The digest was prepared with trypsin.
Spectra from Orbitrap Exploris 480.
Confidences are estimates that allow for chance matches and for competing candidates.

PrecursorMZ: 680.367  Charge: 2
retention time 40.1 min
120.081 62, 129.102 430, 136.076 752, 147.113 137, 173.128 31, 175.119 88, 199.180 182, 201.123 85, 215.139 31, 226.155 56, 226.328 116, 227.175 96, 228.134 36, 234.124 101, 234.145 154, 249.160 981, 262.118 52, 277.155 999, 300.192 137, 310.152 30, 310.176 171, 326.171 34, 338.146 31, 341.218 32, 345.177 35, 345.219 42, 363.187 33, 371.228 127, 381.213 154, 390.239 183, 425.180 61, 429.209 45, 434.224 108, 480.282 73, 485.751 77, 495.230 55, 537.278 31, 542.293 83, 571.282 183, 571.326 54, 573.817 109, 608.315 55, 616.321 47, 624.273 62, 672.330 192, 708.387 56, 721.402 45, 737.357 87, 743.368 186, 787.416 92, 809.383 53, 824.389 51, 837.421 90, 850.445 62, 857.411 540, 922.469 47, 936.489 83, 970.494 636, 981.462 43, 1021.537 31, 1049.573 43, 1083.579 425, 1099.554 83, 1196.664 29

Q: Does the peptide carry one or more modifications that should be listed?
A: None to report.

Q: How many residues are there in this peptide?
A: Peptide length = 12 residues.

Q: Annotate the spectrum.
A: 147.11 y1+, 234.15 y2+, 363.19 y3+, 434.22 y4+, 571.28 y5+, 672.33 y6+, 743.37 y7+, 857.41 y8+, 429.21 y8++, 970.49 y9+, 485.75 y9++, 1083.58 y10+, 542.29 y10++, 1196.66 y11+, 277.16 b2+, 390.24 b3+, 129.10 y1-H2O+, 345.18 y3-H2O+, 249.16 a2+, 199.18 int(LI-CO), 227.18 int(LI), 228.13 int(LN), 310.15 int(ATH), 338.15 int(HAE), 341.22 int(ILN), 136.08 immonium Y

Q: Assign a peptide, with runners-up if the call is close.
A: {"YLILNATHAESK": "very strong, 99%"}
Further peaks fit a co-eluting peptide: NFYVEHPEVAR/2 at m/z 680.84, with 175.12 y1+, 262.12 b2+, 425.18 b3+, 837.42 y7+, 936.49 y8+, 1099.55 y9+